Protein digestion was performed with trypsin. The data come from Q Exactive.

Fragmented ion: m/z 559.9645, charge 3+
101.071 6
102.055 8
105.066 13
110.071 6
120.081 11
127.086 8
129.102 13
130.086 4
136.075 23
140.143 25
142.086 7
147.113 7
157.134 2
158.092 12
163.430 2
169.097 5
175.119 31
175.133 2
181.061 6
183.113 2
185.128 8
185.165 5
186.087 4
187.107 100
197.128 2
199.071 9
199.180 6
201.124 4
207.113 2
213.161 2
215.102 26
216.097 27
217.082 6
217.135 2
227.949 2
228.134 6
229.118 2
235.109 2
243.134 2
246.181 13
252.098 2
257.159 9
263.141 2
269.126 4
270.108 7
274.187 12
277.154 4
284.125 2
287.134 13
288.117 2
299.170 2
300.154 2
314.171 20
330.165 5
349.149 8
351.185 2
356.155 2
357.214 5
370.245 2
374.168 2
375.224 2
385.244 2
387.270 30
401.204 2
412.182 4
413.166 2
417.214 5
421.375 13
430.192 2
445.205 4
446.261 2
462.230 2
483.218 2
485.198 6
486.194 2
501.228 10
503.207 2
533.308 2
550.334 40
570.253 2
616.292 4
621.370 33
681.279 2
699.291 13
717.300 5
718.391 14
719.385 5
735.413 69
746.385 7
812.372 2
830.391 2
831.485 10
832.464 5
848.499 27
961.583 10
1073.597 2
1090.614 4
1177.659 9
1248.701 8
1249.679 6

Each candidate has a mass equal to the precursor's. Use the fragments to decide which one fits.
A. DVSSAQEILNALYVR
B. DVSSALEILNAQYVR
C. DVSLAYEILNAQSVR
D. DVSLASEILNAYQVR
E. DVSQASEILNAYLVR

Option E, DVSQASEILNAYLVR.

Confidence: 99%
Identified fragments:
* 187.107 = a2
* 735.413 = y6
* 550.334 = y4
* 621.370 = y5
* 175.119 = y1
* 387.270 = y3
* 216.097 = int(SQ)
* 848.499 = y7
* 215.102 = b2
* 136.075 = imm. Y
* 718.391 = y6-17
* 699.291 = b7-18
* 287.134 = int(SQA)
* 158.092 = y1-17
* 274.187 = y2
* 501.228 = b5
* 961.583 = y8
* 1177.659 = y10
* 199.071 = int(SE-18)
* 257.159 = y2-17
* 349.149 = int(NAY)
* 1248.701 = y11
* 102.055 = imm. E
* 270.108 = int(ASE-18)
* 217.082 = int(SE)
* 228.134 = int(LN)
* 101.071 = imm. Q
* 717.300 = b7
* 330.165 = int(SEI)
* 185.165 = int(LV-28)
* 186.087 = int(NA)
* 1090.614 = y9
* 277.154 = int(YL)
* 412.182 = b4-18
* 269.126 = int(SQA-18)
* 370.245 = y3-17
* 374.168 = int(SQAS)
* 288.117 = int(ASE)
* 413.166 = b4-17
* 207.113 = int(AY-28)
* 830.391 = b8
* 235.109 = int(AY)
* 812.372 = b8-18
* 401.204 = int(ASEI)
* 533.308 = y4-17
* 462.230 = int(LNAY)
* 284.125 = b3-18
* 213.161 = int(LV)
* 483.218 = b5-18
* 430.192 = b4
* 570.253 = b6-18
* 299.170 = int(LNA)
* 243.134 = int(EI)
* 1073.597 = y9-17